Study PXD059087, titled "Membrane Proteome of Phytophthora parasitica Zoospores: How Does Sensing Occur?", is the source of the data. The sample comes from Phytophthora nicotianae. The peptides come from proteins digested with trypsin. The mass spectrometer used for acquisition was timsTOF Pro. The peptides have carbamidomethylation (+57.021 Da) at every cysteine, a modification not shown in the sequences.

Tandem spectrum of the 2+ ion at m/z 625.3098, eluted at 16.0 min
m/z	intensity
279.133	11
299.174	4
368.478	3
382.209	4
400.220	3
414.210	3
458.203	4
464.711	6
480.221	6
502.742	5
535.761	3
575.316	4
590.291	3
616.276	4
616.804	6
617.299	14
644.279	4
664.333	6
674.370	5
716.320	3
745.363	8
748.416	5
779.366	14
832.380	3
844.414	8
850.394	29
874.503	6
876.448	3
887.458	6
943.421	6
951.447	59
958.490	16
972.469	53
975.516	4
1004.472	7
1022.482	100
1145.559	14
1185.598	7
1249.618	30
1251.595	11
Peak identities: 299.17 b3; 382.21 b4-H2O; 400.22 b4; 480.22 y4; 502.74 y10-H2O++; 616.80 prec-NH3++; 664.33 y6; 779.37 y7; 832.38 y8-H2O; 850.39 y8; 951.45 y9; 958.49 y10-CH4SO; 1004.47 y10-H2O; 1022.48 y10; 1249.62 prec
Potential peptides:
#1 NIATADALEGM[Oxidation]K (99%)
Mods: oxidation on M11
Molecular formula: C51H88N14O20S
Calculated mass: 1248.6020 Da
Share of listed intensity explained: 60%
Cleavages seen: 6 of 11
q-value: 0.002
Neutral mass: 1248.605 Da
Residues the ladder does not order: N1-I2, A7-L8, E9-K12